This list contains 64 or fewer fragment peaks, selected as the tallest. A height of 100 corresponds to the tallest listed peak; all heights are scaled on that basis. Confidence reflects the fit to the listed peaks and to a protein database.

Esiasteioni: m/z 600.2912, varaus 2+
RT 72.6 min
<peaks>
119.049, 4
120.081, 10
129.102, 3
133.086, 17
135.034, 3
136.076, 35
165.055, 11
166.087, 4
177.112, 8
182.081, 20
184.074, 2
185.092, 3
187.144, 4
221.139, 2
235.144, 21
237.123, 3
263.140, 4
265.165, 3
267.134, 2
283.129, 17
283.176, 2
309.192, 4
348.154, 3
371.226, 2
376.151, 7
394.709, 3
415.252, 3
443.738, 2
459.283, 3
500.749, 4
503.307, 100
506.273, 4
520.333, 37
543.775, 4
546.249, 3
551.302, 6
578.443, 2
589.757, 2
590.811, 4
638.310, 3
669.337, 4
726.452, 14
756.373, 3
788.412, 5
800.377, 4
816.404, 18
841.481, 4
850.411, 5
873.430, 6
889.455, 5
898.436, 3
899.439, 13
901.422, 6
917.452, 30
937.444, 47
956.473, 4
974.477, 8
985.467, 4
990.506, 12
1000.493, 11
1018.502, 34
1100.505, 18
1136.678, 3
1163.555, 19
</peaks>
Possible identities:
  VYSRYFTTY 99%
Molecular formula: C58H78N12O16
Theoretical neutral mass: 1198.5659 Da
Precursor mass error: +1.6 ppm
Bond coverage: 8 of 8
From protein: Calcium-activated chloride channel regulator 1 (CLCA1, A8K7I4)
Residues: 657-665
Ion assignments: 182.081: y1, 283.129: y2, 850.411: y6, 937.444: y7, 1100.505: y8, 263.140: b2, 506.273: b4, 669.337: b5, 816.404: b6, 917.452: b7, 1018.502: b8, 899.439: b7-H2O, 1000.493: b8-H2O, 500.749: b8-H2O^2, 235.144: a2, 788.412: a6, 889.455: a7, 990.506: a8, 120.081: immonium F, 136.076: immonium Y

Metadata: The sample comes from Homo sapiens. Sample details: material: primary tumor tissue (colon); clinical group: mucinous adenocarcinoma; extract: HLA class I peptides (W6/32 immunoprecipitation). Measurement was carried out with no protease digestion. The instrument in this experiment was Orbitrap Ascend.